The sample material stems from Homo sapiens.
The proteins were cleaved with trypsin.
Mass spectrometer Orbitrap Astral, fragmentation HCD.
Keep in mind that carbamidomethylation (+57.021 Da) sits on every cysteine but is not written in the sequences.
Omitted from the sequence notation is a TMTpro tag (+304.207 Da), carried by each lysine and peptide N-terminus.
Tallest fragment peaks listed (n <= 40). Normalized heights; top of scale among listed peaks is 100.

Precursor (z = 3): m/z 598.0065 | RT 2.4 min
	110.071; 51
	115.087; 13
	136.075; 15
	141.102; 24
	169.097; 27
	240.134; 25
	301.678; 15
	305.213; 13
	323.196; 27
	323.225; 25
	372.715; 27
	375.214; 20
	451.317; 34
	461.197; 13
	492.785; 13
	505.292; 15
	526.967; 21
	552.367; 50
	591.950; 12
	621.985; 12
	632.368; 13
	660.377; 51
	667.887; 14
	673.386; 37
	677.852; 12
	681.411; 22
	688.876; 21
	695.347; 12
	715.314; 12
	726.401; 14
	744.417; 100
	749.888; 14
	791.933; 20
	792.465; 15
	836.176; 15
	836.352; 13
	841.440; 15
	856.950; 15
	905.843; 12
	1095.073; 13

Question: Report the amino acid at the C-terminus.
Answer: The residue is lysine (K).

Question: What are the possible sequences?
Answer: EAPAAPAAQETK
Confidence: secure, 99%

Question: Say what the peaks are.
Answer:
  451.317 y1
  552.367 y2
  681.411 y3
  505.292 b2
  673.386 b4
  744.417 b5
  726.401 b5-18
  240.134 internal APA
  305.213 cleaved tag

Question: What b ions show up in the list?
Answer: b2, b4 and b5.

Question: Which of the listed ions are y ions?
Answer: y1, y2 and y3.

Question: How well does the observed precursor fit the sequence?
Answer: Error in ppm: -2.6 (calculated m/z 598.0081).